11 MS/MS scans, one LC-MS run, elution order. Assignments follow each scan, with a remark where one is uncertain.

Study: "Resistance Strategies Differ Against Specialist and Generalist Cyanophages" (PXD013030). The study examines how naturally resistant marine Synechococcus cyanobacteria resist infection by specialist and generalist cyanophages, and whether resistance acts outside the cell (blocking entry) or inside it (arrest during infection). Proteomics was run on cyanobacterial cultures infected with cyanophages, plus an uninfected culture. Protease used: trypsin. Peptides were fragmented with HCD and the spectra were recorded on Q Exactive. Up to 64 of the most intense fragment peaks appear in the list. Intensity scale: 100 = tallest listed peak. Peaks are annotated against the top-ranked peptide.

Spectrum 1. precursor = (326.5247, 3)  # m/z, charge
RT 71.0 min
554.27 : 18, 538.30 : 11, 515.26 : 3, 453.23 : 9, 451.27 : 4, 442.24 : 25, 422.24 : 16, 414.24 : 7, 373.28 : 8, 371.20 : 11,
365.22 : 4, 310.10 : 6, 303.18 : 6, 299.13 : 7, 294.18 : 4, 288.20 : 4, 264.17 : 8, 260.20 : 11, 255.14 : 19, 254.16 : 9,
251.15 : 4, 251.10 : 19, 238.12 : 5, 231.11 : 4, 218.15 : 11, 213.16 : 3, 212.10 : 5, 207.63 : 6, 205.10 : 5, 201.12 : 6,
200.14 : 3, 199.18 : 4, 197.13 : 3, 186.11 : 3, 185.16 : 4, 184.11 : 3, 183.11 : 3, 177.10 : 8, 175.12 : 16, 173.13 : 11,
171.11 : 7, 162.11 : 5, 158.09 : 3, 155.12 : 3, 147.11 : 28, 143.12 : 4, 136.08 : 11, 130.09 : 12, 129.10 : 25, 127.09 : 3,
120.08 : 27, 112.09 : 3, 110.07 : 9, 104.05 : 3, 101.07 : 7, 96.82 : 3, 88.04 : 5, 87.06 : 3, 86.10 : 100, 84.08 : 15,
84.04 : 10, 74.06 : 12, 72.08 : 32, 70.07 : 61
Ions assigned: 147.11 y1 +K; 74.06 y1++; 218.15 y2 +A; 365.22 y3 +F; 183.11 y3++; 422.24 y4 +G; 371.20 b3 +VRD; 186.11 b3++; 442.24 b4 +A; 129.10 y1-H2O; 130.09 y1-NH3; 200.14 y2-H2O; 201.12 y2-NH3; 120.08 b2-NH3++; 177.10 b3-H2O++; 538.30 b5-NH3; 414.24 a4; 143.12 int(LG-CO); 171.11 int(LG); 205.10 int(GF); 72.08 imm V; 84.08 imm K-NH3; 86.10 imm L/I; 88.04 imm D; 112.09 imm R-NH3
Peptide: VRDALGFAK with an M+1 precursor
How sure: 99%
Cleavages seen: 6 of 8
Neutral mass: 976.552 Da (M+1 peak)

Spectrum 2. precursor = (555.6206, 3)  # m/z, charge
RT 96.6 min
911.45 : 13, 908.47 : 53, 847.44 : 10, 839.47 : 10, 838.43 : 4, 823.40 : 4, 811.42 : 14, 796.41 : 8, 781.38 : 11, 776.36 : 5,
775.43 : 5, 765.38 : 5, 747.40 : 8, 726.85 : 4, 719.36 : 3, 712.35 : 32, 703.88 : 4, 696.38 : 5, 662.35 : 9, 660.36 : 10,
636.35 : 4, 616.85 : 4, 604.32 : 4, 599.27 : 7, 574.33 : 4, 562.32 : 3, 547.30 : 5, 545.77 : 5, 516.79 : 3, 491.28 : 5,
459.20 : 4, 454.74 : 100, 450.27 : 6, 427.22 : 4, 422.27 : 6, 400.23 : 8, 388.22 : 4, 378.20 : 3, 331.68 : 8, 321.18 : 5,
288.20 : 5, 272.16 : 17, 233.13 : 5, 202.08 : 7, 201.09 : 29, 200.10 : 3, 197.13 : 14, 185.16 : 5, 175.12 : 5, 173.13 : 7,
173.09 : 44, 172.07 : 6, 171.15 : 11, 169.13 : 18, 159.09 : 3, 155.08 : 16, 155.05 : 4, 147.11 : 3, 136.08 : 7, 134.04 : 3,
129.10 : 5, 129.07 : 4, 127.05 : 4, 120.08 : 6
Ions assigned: 147.11 y1 +K; 321.18 y3 +SS; 491.28 y5 +GI; 562.32 y6 +A; 516.79 y10++; 616.85 y12++ +SL; 660.36 y13++ +S; 703.88 y14++ +S; 747.40 y15++ +S; 172.07 b2 +GN; 129.10 y1-H2O; 155.05 b2-NH3
Peptide: GNSSSSLK[Carbamidomethyl]GDLAGISSK
How sure: 35%
Competing matches: anything else (prob. 65%)
Neutral mass: 1663.840 Da

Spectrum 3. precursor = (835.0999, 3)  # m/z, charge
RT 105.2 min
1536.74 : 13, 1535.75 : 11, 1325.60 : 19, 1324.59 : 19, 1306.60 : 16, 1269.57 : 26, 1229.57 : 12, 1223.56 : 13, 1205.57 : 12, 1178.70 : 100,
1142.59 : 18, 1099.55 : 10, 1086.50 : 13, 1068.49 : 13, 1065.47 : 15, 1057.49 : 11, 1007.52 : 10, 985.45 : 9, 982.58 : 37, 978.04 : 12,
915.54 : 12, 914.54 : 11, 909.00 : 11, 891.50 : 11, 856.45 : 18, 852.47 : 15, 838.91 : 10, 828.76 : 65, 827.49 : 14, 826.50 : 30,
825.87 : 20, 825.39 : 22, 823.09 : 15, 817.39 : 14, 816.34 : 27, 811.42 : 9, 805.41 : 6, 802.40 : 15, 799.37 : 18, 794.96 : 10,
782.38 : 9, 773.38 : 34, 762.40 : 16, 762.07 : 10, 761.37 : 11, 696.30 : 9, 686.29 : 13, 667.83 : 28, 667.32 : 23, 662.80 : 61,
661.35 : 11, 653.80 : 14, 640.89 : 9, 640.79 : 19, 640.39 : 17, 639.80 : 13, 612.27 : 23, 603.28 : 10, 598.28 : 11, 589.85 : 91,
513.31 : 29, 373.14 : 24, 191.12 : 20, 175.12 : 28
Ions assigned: 175.12 y1 +R; 513.31 y4 +PQL; 826.50 y7 +GQK; 982.58 y9 +GV; 1178.70 y11 +PV; 589.85 y11++; 794.96 y15++; 852.47 y16++ +D; 909.00 y17++ +I; 1142.59 y22++; 686.29 b7; 799.37 b8 +I; 985.45 b10 +DA; 1086.50 b11 +T; 1223.56 b12 +H; 612.27 b12++; 1324.59 b13 +T; 662.80 b13++; 838.91 b17++; 1068.49 b11-H2O; 603.28 b12-H2O++; 1306.60 b13-H2O; 653.80 b13-H2O++; 1099.55 b22-NH3++; 191.12 a2; 828.76 precursor-H2O+++; 1325.60 b13 iso1
Peptide: AFGSADHIDATHTPVGVGQKPQLR with an M+1 precursor
How sure: 99%
Cleavages seen: 12 of 23
Neutral mass: 2502.278 Da (M+1 peak)

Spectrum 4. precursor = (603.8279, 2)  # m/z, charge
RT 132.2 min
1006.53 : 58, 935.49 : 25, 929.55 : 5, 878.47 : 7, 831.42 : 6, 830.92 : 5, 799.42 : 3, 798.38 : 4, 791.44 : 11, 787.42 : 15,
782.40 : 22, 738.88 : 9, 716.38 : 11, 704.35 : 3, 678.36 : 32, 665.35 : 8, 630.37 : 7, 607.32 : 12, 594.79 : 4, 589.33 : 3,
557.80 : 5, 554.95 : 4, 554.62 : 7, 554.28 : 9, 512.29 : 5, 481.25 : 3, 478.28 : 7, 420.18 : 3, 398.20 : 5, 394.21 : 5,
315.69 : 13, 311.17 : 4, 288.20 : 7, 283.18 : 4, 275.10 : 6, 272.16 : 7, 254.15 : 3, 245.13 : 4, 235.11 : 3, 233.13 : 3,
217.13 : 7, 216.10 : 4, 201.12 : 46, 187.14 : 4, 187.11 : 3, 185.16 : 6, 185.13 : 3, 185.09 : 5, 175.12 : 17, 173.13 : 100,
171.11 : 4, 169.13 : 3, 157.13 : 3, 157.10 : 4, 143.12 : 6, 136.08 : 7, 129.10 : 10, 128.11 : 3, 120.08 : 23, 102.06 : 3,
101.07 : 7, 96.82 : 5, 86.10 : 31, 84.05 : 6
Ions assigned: 175.12 y1 +R; 478.28 y3 +FK[Formyl]; 607.32 y4 +E; 678.36 y5 +A; 791.44 y6 +I; 878.47 y7 +S; 935.49 y8 +G; 1006.53 y9 +A; 201.12 b2 +TV; 272.16 b3 +A; 254.15 b3-H2O; 311.17 b4-H2O; 398.20 b5-H2O; 173.13 a2; 143.12 int(VA-CO); 157.13 int(IA-CO); 171.11 int(VA); 185.13 int(IA); 216.10 int(AGS); 84.05 imm E-H2O; 86.10 imm L/I; 102.06 imm E; 120.08 imm F
Peptide: TVAGSIAEFK[Formyl]R
How sure: 90%
Cleavages seen: 8 of 10
Neutral mass: 1205.641 Da

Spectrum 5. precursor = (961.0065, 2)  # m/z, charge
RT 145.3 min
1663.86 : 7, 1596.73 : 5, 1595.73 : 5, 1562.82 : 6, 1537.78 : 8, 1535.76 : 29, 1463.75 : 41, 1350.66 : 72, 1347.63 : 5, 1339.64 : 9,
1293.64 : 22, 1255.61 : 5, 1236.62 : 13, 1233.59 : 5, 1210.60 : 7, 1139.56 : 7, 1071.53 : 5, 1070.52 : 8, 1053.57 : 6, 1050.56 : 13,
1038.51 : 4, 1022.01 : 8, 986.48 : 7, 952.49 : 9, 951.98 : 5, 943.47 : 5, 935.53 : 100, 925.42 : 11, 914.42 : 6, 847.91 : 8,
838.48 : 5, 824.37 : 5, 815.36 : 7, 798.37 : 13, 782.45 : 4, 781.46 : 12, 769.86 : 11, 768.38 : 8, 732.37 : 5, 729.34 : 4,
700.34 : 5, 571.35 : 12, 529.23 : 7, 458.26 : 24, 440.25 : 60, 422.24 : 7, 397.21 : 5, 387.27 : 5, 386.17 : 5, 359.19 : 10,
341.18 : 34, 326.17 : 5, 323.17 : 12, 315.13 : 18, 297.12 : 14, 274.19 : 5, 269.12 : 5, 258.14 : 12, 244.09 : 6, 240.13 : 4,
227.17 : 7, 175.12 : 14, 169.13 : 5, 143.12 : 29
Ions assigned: 175.12 y1 +R; 274.19 y2 +V; 387.27 y3 +I; 781.46 y7; 838.48 y8 +G; 935.53 y9 +P; 1050.56 y10 +D; 1236.62 y12 +GE; 1293.64 y13 +G; 1350.66 y14 +G; 1463.75 y15 +L; 732.37 y15++; 1562.82 y16 +V; 1663.86 y17 +T; 258.14 b2 +[Carbamidomethyl]-LS; 359.19 b3 +T; 458.26 b4 +V; 571.35 b5 +L; 986.48 b10; 240.13 b2-H2O; 341.18 b3-H2O; 440.25 b4-H2O; 143.12 a1; 952.49 precursor-NH3++; 244.09 int(GGE); 323.17 int(GPPA)
Peptide: [Carbamidomethyl]-LSTVLGGGEDPGPPAEIVR
How sure: 70%
Competing matches: anything else (prob. 30%)
Neutral mass: 1919.998 Da

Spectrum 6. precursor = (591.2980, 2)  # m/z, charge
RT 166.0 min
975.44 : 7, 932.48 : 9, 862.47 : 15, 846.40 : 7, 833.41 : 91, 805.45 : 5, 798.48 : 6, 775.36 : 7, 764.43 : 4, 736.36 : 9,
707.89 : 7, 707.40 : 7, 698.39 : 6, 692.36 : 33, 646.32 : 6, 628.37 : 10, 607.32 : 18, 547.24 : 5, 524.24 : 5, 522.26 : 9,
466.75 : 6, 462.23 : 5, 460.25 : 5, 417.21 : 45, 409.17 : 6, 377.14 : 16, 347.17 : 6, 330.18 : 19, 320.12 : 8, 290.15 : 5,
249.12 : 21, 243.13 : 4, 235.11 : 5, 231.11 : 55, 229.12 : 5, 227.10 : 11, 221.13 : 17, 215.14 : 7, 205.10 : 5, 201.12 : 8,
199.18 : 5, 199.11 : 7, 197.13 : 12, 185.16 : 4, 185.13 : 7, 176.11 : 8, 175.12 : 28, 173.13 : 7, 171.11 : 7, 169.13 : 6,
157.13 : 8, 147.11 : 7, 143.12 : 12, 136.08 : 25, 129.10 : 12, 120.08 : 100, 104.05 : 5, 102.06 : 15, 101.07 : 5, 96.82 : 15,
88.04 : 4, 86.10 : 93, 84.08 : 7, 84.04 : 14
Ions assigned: 147.11 y1 +K; 409.17 y3 +M[Oxidation]D; 522.26 y4 +L; 692.36 y6 +GI; 805.45 y7 +I; 862.47 y8 +G; 320.12 b3 +N[Deamidated]GF; 377.14 b4 +G; 547.24 b6 +IG; 129.10 y1-H2O; 628.37 y6-CH4SO; 88.04 a1; 84.08 imm K-NH3; 86.10 imm L/I; 104.05 imm M; 120.08 imm F
Peptide: N[Deamidated]GFGIGILM[Oxidation]DK
How sure: 80%
Competing matches: anything else (prob. 20%)
Neutral mass: 1180.581 Da

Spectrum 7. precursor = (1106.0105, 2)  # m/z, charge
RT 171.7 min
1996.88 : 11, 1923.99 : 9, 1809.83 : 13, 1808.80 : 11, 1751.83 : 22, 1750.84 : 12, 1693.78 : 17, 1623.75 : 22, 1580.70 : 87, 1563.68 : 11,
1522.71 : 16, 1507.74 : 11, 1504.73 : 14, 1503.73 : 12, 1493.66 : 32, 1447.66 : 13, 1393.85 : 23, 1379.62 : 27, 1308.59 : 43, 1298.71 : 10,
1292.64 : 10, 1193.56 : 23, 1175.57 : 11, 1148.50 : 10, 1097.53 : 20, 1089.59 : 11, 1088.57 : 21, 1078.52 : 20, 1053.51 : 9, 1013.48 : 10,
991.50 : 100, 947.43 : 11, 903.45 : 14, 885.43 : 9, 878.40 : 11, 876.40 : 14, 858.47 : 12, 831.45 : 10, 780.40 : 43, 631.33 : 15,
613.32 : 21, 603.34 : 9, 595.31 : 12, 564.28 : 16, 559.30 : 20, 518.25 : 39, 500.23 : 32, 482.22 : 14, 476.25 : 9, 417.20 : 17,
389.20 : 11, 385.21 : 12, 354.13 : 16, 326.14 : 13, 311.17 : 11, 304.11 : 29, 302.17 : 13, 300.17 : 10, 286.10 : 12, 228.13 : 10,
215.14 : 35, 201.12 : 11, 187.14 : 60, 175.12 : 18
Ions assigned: 780.40 y6; 991.50 y8 +PN; 1193.56 y10 +SD; 1308.59 y11 +D; 1379.62 y12 +A; 1493.66 y13 +N; 1580.70 y14 +S; 1693.78 y15 +I; 1808.80 y16 +D; 1996.88 y18 +ST; 215.14 b2 +TI; 302.17 b3 +S; 518.25 b5 +TD; 631.33 b6 +I; 903.45 b9 +SNA; 1563.68 y14-NH3; 385.21 b4-H2O; 500.23 b5-H2O; 613.32 b6-H2O; 885.43 b9-H2O; 187.14 a2; 603.34 a6; 201.12 int(IS); 286.10 int(STD-H2O); 300.17 int(IW); 304.11 int(STD); 417.20 int(ISTD); 559.30 int(PNPHI)
Peptide: TISTDISNADSDPNPHIWLD
How sure: 99%
Cleavages seen: 11 of 19
Neutral mass: 2210.006 Da
Specificity: one end was not made by the enzyme

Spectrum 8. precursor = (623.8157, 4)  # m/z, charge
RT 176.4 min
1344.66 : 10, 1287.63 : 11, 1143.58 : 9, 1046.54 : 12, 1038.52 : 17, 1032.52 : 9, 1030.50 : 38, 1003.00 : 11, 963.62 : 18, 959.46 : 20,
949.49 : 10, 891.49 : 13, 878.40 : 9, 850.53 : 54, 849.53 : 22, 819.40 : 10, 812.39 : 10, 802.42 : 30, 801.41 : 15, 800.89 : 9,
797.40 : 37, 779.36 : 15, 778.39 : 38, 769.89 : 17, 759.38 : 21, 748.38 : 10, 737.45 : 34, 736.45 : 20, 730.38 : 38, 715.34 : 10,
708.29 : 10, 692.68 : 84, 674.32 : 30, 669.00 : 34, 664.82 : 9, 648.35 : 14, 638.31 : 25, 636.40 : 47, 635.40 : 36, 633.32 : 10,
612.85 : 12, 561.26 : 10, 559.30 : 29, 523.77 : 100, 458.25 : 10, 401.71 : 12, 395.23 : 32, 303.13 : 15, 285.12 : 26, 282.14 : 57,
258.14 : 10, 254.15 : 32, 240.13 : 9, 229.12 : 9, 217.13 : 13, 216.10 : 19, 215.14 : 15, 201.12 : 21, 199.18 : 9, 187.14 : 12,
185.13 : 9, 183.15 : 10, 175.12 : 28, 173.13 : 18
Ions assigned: 175.12 y1 +R; 458.25 y3 +PW; 559.30 y4 +T; 674.32 y5 +D; 802.42 y6 +K; 401.71 y6++; 949.49 y7 +F; 1046.54 y8 +P; 523.77 y8++; 638.31 y11++ +GGD; 800.89 y14++ +PLN[Deamidated]; 1003.00 y17++ +FTR; 669.00 y17+++; 1038.52 y18++ +A; 692.68 y18+++; 730.38 y19+++ +I; 759.38 y20+++ +S; 778.39 y21+++ +G; 797.40 y22+++ +G; 216.10 b3 +TGG; 303.13 b4 +S; 285.12 b4-H2O; 173.13 int(SI-CO); 185.13 int(IA); 201.12 int(SI); 229.12 int(LN[Deamidated]); 240.13 int(GSI-H2O); 258.14 int(GSI)
Peptide: TGGSIAFTRPLN[Deamidated]GGDPFKDTPWR with an M+1 precursor
How sure: 90%
Cleavages seen: 15 of 22
Neutral mass: 2491.234 Da (M+1 peak)

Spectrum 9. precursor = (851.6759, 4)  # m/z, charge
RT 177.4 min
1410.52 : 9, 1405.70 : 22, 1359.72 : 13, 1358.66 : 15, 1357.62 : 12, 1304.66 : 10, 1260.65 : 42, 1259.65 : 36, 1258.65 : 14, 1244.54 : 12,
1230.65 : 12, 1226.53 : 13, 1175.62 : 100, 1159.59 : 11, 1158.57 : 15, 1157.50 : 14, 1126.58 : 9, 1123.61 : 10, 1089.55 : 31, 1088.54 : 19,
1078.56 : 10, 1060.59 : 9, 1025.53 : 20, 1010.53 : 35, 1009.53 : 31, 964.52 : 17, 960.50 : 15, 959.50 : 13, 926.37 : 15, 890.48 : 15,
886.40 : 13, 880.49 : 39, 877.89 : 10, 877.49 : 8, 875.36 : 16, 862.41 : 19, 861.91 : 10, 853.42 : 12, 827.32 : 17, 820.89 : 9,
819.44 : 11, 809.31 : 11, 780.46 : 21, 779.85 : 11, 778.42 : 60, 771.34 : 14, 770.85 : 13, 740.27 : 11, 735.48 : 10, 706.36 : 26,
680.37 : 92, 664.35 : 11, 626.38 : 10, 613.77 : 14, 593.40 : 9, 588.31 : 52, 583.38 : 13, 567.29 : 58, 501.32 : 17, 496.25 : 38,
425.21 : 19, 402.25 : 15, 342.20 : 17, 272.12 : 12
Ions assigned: 402.25 y3 +NLR; 501.32 y4 +V; 778.42 y6 +NY; 877.49 y7 +V; 964.52 y8 +S; 1078.56 y9 +N; 1175.62 y10 +P; 588.31 y10++; 1304.66 y11 +E; 1405.70 y12 +T; 272.12 b3 +AAE; 1157.50 b11; 1244.54 b12 +S; 1357.62 b13 +I; 779.85 b15++ +NS; 886.40 b18++ +VGG; 1226.53 b12-H2O; 613.77 b12-H2O++; 770.85 b15-H2O++; 771.34 b15-NH3++; 877.89 b18-NH3++
Peptide: AAEYMTHAPNASINSVGGIITEPNSVNYVNLR with an M+1 precursor
How sure: 99%
Cleavages seen: 15 of 31
Neutral mass: 3402.674 Da (M+1 peak)

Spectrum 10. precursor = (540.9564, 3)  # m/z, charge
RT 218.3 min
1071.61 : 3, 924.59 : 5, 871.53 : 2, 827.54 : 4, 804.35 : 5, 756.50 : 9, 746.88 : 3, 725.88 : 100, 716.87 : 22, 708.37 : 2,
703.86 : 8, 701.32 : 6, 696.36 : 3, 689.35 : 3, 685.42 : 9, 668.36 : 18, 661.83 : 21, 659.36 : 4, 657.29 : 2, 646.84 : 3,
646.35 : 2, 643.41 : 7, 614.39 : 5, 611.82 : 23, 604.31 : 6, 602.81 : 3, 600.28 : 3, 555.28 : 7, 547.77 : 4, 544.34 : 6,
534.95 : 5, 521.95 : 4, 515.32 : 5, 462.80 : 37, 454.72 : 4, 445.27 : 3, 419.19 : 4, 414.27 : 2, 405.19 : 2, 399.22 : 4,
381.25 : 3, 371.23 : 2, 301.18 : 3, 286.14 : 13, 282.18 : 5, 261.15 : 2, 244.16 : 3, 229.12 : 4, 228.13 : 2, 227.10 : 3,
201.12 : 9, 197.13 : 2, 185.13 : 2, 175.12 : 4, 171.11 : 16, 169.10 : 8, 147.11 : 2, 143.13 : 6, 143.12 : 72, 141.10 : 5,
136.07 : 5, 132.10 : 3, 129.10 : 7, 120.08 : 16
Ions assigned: 147.11 y1 +K; 244.16 y2 +P; 301.18 y3 +G; 414.27 y4 +L; 515.32 y5 +T; 614.39 y6 +V; 685.42 y7 +A; 871.53 y9 +SV; 555.28 y11++ +AE[Cation:Ca]; 611.82 y12++ +L; 668.36 y13++ +I; 725.88 y14++ +D; 521.95 y15+++ +I; 171.11 b2 +GI; 286.14 b3 +D; 399.22 b4 +I; 602.81 y12-H2O++; 659.36 y13-H2O++; 716.87 y14-H2O++; 143.12 a2; 371.23 a4; 534.95 precursor-H2O+++; 185.13 int(LA); 201.12 int(VT); 229.12 int(ID)
Peptide: GIDILAESVAVTLGPK, carrying a calcium ion in place of two protons (+37.947 Da) at an undetermined site
How sure: 90%
Neutral mass: 1619.847 Da

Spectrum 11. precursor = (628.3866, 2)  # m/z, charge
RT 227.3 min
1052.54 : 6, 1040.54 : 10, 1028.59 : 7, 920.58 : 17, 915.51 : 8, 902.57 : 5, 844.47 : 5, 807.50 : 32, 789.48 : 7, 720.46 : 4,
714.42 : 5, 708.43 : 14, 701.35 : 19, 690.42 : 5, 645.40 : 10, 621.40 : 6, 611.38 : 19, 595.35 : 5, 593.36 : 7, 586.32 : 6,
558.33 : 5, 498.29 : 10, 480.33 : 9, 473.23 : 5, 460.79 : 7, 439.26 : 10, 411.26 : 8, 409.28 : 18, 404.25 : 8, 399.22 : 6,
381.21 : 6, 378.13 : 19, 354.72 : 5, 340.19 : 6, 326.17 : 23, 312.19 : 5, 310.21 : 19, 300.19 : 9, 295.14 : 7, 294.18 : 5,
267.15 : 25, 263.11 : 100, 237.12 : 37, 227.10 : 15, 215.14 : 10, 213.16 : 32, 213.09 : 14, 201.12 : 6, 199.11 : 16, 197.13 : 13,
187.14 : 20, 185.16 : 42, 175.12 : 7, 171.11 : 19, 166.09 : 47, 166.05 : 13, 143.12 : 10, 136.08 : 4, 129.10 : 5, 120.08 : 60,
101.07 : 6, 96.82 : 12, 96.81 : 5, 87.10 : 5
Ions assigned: 166.09 y1 +F; 237.12 y2 +A; 645.40 y6; 213.16 b2 +VI; 300.19 b3 +S; 498.29 b5 +PT; 611.38 b6 +L; 708.43 b7 +P; 807.50 b8 +V; 920.58 b9 +I; 690.42 b7-H2O; 789.48 b8-H2O; 902.57 b9-H2O; 185.16 a2; 294.18 int(PTL-H2O); 310.21 int(LPV); 312.19 int(PTL); 399.22 int(ISPT); 409.28 int(PVIV); 621.40 int(PTLPVI); 120.08 imm F
Peptide: VISPTLPVIVAF
How sure: 99%
Cleavages seen: 9 of 11
Neutral mass: 1254.759 Da
Specificity: one end was not made by the enzyme